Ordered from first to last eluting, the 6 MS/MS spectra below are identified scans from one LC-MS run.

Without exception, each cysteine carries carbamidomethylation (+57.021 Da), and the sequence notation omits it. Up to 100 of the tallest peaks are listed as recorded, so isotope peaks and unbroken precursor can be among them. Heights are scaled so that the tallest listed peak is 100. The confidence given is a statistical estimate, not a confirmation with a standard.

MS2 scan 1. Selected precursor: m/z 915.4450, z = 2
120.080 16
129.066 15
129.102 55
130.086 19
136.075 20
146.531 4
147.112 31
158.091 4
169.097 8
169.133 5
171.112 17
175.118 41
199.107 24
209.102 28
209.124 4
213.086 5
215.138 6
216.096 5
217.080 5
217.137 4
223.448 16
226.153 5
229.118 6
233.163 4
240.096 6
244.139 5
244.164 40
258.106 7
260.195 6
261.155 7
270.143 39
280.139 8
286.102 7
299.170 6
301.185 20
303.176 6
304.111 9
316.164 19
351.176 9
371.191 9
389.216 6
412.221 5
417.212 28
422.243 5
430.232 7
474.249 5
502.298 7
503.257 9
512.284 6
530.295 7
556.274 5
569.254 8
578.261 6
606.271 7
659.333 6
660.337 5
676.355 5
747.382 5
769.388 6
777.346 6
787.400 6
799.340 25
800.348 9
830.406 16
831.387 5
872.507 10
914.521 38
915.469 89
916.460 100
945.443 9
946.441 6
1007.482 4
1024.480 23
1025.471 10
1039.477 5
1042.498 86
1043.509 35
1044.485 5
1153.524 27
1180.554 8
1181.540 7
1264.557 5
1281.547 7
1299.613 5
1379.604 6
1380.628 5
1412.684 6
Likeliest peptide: TPAFLEQPPASTDTEPK as its M+1 isotope [confident]
Protein's organism: Mus musculus | Order not shown by the fragments: T1-P2, P9-D13, T14-E15
Matched peaks: y10 = 1042.50, y1-H2O = 129.10, y2 = 244.16, b3 = 270.14, y10 M+1 = 1043.51, y1 = 147.11, b4 = 417.21, y11-NH3 = 1153.52, b2 = 199.11, y10-H2O = 1024.48, y1-NH3 = 130.09, internal PAF = 316.16, a2 = 171.11, immonium F = 120.08, y9 = 945.44, internal LEQ = 371.19, internal STD = 304.11, internal PPASTD = 569.25, internal PA = 169.10, internal STD-H2O = 286.10, internal EQ = 258.11, b5 = 530.30, a5 = 502.30, a4 = 389.22, b7-H2O = 769.39, b5-H2O = 512.28, internal EQ-H2O = 240.10, y9 M+1 = 946.44, y13 = 1412.68, b7 = 787.40, b6 = 659.33, y4 = 474.25, internal TD = 217.08, b6 M+1 = 660.34, y12 = 1299.61, y2-H2O = 226.15

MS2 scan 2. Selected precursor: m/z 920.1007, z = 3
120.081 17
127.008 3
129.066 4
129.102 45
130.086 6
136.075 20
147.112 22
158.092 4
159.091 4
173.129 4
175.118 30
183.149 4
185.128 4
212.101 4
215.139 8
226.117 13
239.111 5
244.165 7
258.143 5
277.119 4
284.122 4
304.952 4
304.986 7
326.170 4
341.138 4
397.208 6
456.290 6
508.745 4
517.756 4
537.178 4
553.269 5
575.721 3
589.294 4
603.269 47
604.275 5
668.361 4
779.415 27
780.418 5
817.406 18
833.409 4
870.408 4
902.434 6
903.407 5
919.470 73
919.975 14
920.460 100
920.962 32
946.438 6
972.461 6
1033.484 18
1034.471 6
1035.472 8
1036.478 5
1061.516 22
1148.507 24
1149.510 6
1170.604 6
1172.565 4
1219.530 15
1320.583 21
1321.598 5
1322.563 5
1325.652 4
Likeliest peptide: QNKPQPDAATAMAITADSETLPESDR as its M+1 isotope [fairly confident]
Protein's organism: Mus musculus | Order not shown by the fragments: Q1-I14, T20-L21, P22-D25
Matched peaks: y5 = 603.27, y1 = 175.12, y10 = 1148.51, y12 = 1320.58, y7 = 817.41, y9 = 1033.48, y11 = 1219.53, b4-NH3++ = 226.12, b10-NH3 M+1 = 1035.47, y8 = 946.44, y10 M+1 = 1149.51, b10-NH3 = 1034.47, y5 M+1 = 604.28, b11-NH3++ = 553.27, b10-NH3 M+2 = 1036.48, internal PDA = 284.12, b10-NH3++ = 517.76, y1-NH3 = 158.09

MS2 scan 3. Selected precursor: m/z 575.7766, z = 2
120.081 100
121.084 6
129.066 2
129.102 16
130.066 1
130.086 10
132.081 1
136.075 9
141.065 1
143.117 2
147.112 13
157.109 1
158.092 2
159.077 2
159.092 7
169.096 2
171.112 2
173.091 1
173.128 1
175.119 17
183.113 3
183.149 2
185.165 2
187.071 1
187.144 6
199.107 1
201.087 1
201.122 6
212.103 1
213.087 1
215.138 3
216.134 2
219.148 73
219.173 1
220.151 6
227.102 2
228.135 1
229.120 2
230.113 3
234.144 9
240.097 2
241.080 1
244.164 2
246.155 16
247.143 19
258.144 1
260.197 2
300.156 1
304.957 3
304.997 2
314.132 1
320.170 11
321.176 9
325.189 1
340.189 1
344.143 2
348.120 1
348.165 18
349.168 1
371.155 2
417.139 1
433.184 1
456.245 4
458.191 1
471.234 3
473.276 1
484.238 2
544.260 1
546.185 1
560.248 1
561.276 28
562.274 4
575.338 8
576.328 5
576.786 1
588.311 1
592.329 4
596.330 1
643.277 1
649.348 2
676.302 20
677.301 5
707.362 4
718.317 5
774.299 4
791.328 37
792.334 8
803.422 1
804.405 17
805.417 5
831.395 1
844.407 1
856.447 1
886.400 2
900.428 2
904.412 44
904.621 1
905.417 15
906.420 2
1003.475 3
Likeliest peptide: FVLN[Deamidated]DWEAR [confident]
Protein's organism: Mus musculus | Order not shown by the fragments: W6-E7
Matched peaks: immonium F = 120.08, a2 = 219.15, y7 = 904.41, y6 = 791.33, y4 = 561.28, y5 = 676.30, b2 = 247.14, y1 = 175.12, y2 = 246.16, y7 M+1 = 905.42, y6 M+1 = 792.33, immonium W = 159.09, a2 M+1 = 220.15, immonium F M+1 = 121.08, y5 M+1 = 677.30, y6-NH3 = 774.30, y4 M+1 = 562.27, y8 = 1003.48, internal LN[Deamidated]D = 344.14, y7 M+2 = 906.42, y7-H2O = 886.40, y1-NH3 = 158.09, internal EA-CO = 173.09, internal EA = 201.09, y1-H2O = 157.11, internal N[Deamidated]DW = 417.14

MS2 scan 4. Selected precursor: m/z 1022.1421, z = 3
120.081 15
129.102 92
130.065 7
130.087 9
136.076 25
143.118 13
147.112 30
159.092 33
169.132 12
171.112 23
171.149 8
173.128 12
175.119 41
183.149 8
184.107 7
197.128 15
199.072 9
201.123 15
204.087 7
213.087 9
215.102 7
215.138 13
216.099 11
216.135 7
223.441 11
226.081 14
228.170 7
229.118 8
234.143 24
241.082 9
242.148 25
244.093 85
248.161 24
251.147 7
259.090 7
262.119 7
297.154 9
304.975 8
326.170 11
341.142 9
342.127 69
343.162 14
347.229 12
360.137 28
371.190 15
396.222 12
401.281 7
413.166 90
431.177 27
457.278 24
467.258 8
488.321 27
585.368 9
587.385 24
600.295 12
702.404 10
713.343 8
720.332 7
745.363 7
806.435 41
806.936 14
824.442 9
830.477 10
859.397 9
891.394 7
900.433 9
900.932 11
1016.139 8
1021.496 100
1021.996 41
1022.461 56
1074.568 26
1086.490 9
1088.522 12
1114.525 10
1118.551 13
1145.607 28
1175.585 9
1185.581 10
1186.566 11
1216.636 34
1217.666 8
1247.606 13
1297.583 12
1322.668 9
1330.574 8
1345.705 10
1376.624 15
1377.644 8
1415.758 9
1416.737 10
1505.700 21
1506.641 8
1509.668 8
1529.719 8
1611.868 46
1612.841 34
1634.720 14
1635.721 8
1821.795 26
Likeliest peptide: ENVKEYLQTHWEEEECQQDVSLLR as its M+2 isotope [confident]
Protein's organism: Mus musculus | Order not shown by the fragments: E1-N2, K4-E5, Y6-W11, C16-Q17
Matched peaks: b2 = 244.09, y1 = 175.12, immonium W = 159.09, y4 = 488.32, immonium Y = 136.08, y5 = 587.39, y12 = 1505.70, y11 = 1376.62, b3 = 343.16, b2-H2O = 226.08, y13 = 1634.72, y10 = 1247.61, y9 = 1118.55, b5 = 600.30, b9-NH3 = 1088.52, a2 = 216.10, y7 = 830.48, y6 = 702.40, y13 M+1 = 1635.72, y3 = 401.28, b6-H2O = 745.36

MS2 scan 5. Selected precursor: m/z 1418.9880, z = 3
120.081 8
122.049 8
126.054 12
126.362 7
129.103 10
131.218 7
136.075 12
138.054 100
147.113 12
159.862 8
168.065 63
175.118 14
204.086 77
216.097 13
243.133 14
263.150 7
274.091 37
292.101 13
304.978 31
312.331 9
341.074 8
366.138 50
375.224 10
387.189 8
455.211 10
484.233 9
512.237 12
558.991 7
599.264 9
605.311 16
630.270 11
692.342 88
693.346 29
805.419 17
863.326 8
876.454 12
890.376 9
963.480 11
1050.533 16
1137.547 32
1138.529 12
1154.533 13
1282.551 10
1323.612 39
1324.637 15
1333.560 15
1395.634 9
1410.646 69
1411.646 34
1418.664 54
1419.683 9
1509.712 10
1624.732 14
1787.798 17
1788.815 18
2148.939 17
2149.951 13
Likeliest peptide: NTADVEESADGM[Oxidation]ILGPEDLSYQLYDVSGESSSAISTEDLK as its M+3 isotope [fairly confident]
Protein's organism: Mus musculus | Order not shown by the fragments: N1-T2, A3-E6, E7-L14, G15-L23, G28-E29, T36-E37, D38-L39
Matched peaks: y6 = 692.34, y14 = 1410.65, y13 = 1323.61, y14 M+1 = 1411.65, y11 = 1137.55, y6 M+1 = 693.35, y17 M+1 = 1788.82, y7 = 805.42, y17 = 1787.80, y5 = 605.31, y10 = 1050.53, y16 = 1624.73, b2 = 216.10, immonium Y = 136.08, y8 = 876.45, y1 = 147.11, y9 = 963.48, b6 = 630.27, y15 = 1509.71, internal PEDL = 455.21, y3 = 375.22, y26++ = 1395.63

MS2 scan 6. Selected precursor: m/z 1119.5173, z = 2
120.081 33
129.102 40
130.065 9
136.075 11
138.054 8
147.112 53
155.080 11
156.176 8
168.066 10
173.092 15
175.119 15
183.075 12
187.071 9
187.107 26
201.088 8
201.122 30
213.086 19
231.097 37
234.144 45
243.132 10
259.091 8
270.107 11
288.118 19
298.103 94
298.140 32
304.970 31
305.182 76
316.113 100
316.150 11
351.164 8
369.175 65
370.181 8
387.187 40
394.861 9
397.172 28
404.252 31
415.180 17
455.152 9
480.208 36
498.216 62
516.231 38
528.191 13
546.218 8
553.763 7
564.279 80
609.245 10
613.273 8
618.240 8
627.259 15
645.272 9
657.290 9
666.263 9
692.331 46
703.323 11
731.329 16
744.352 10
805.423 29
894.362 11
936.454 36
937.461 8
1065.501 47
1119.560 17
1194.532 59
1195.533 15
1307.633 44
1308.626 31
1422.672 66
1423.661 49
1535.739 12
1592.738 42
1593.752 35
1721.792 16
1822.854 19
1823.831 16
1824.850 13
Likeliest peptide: EADVTEGLDLEEMLQCVASK as its M+1 isotope [confident]
Protein's organism: Mus musculus | Order not shown by the fragments: E1-A2
Matched peaks: b3 = 316.11, b3-H2O = 298.10, y5 = 564.28, y3 = 305.18, y12 = 1422.67, b5-H2O = 498.22, y10 = 1194.53, y1 = 147.11, y9 = 1065.50, y6 = 692.33, y2 = 234.14, y11 = 1307.63, y14 = 1592.74, a4 = 387.19, y1-H2O = 129.10, b5 = 516.23, internal TE = 231.10, y8 = 936.45, y14 M+1 = 1593.75, internal DVT-H2O = 298.14, y11 M+1 = 1308.63, y4 = 404.25, internal VT = 201.12, y7 = 805.42, b4-H2O = 397.17, a3 = 288.12, internal TE-H2O = 213.09, y16 = 1822.85, b4 = 415.18, y15 = 1721.79, y10 M+1 = 1195.53, a2 = 173.09, b6-H2O = 627.26, y13 = 1535.74, b2-H2O = 183.08, y12-NH3++ = 703.32, internal DVT = 316.15, internal LE = 243.13, b6 = 645.27, internal AD = 187.07, y8 M+1 = 937.46, internal EE = 259.09, b2 = 201.09

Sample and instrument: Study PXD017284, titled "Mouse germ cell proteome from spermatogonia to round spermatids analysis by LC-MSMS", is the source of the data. This one is from Mus musculus. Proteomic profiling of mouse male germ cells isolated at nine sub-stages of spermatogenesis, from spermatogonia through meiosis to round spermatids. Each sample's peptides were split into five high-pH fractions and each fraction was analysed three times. Sample details: material: male germ cells; fraction: fraction 1. Cleavage enzyme: trypsin. Peptides were fragmented with HCD and the spectra were recorded on Q Exactive HF.